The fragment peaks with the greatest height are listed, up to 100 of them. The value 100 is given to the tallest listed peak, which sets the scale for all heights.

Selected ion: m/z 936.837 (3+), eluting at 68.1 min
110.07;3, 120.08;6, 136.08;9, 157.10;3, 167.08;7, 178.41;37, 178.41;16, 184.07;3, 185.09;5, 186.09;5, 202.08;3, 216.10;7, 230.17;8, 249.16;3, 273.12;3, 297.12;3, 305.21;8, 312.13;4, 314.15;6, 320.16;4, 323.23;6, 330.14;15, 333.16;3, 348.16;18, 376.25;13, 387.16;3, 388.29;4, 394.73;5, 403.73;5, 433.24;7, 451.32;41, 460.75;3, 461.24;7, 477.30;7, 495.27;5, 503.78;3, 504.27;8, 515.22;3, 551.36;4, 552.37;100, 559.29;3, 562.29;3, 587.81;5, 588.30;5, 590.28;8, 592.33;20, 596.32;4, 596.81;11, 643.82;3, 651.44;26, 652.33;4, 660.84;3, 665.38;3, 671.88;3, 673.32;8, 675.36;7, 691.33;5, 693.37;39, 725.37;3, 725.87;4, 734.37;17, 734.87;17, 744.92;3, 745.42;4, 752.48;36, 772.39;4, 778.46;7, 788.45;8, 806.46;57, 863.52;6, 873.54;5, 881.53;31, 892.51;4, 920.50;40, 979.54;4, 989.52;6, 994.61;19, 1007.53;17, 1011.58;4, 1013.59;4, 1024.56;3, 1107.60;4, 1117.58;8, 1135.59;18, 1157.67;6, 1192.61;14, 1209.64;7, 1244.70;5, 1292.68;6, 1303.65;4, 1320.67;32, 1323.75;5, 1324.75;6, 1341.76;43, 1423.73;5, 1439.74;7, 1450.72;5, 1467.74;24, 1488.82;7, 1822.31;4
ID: (+304.21)-ATDTINSQGQFPSYLETVTK(+304.21)
Conf.: very high, 99%
Other possibilities: none
PTMs: a TMTpro tag on the N-terminus and a TMTpro tag on K20
Elemental formula: C112[13C]14H200N26[15N]4O41
Share of listed intensity explained: 76%
Bonds covered: 19 of 19
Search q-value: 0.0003
From protein: Dynein axonemal assembly factor 5 (DNAAF5, Q86Y56)
Protein's organism: Homo sapiens
Observed mass: 2807.489 Da
Identified fragments: 120.08: immonium F | 136.08: immonium Y | 157.10: internal PS-CO | 167.08: internal PS-H2O | 184.07: internal NS-H2O | 185.09: internal PS | 186.09: internal QG | 202.08: internal NS | 216.10: internal SQ | 273.12: internal SQG | 305.21: tag ion | 312.13: internal NSQ-H2O | 314.15: internal QGQ | 330.14: internal NSQ | 333.16: internal GQF | 348.16: internal PSY | 376.25: b1 | 387.16: internal NSQG | 451.32: y1 | 461.24: internal PSYL | 477.30: b2 | 552.37: y2 | 590.28: internal PSYLE | 592.33: b3 | 651.44: y3 | 665.38: a4 | 675.36: b4-H2O | 691.33: internal PSYLET | 693.37: b4 | 744.92: y10++ | 745.42: y10++ isotope | 752.48: y4 | 778.46: a5 | 788.45: b5-H2O | 806.46: b5 | 863.52: y5-H2O | 881.53: y5 | 892.51: a6 | 920.50: b6 | 979.54: a7 | 989.52: b7-H2O | 994.61: y6 | 1007.53: b7 | 1107.60: a8 | 1117.58: b8-H2O | 1135.59: b8 | 1157.67: y7 | 1192.61: b9 | 1244.70: y8 | 1292.68: a10 | 1303.65: b10-NH3 | 1320.67: b10 | 1323.75: y9-H2O | 1324.75: y9-H2O isotope | 1341.76: y9 | 1439.74: a11 | 1450.72: b11-NH3 | 1467.74: b11 | 1488.82: y10

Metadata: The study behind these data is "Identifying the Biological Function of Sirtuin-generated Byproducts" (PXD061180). The sample originates from Homo sapiens. Protease for the digest: trypsin. Fragment spectra were generated by HCD and measured on Orbitrap Fusion Lumos.